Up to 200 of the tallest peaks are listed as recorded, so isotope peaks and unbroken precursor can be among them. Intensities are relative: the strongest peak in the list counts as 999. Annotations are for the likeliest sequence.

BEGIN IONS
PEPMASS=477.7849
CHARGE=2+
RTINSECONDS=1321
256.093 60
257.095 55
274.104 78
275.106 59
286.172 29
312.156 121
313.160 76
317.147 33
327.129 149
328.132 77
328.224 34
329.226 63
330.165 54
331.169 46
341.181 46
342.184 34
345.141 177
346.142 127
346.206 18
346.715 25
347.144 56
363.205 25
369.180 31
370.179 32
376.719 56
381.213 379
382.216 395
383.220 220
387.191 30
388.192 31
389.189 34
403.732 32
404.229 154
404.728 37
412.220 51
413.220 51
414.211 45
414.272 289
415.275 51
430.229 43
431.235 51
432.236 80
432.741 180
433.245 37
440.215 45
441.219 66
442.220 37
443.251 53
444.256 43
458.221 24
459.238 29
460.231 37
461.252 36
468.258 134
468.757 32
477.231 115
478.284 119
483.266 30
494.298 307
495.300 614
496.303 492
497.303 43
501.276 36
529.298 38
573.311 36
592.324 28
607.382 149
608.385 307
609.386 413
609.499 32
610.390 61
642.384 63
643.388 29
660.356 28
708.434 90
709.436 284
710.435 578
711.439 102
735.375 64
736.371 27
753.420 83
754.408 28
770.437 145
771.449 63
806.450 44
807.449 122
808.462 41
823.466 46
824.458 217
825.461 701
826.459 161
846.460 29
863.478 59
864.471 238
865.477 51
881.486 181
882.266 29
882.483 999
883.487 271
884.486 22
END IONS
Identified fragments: y4 (414.272) | y5 +D (529.298) | y6 +L (642.384) | y7 +Q (770.437) | b8 (808.462) | y7-17 (753.420) | y7-18^2 (376.719) | y4 iso1 (415.275) | y6 iso1 (643.388)
Interpretation: AIQLDPGLK
Conf.: 0.90
Elemental formula: C43H75N11O13 | Calculated mass: 953.5546 Da | Mass error: +0.7 ppm | Matched intensity: 7% | Cleavages seen: 5 of 8 | Protein match: Tetratricopeptide repeat protein (MXAN_2459, Q1D9J4) | Protein positions: 146-154
Another precursor seems to contribute: AGDTILFSK, 2+, precursor 476.26. Ions: b4 (345.141) | y3 (381.213) | y4 (494.298) | y5 (607.382) | y6 (708.434)

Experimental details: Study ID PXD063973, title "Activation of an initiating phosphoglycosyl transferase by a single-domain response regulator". The sample material stems from Myxococcus xanthus DK 1622. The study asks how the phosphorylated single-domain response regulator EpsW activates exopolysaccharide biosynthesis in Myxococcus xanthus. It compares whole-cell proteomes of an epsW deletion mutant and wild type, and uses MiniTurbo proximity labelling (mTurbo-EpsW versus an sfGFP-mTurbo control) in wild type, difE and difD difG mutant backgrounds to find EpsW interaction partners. The sample: strain: DK1622 background; material: cells. The proteins were cleaved with trypsin. Setup: Orbitrap Exploris 480, HCD.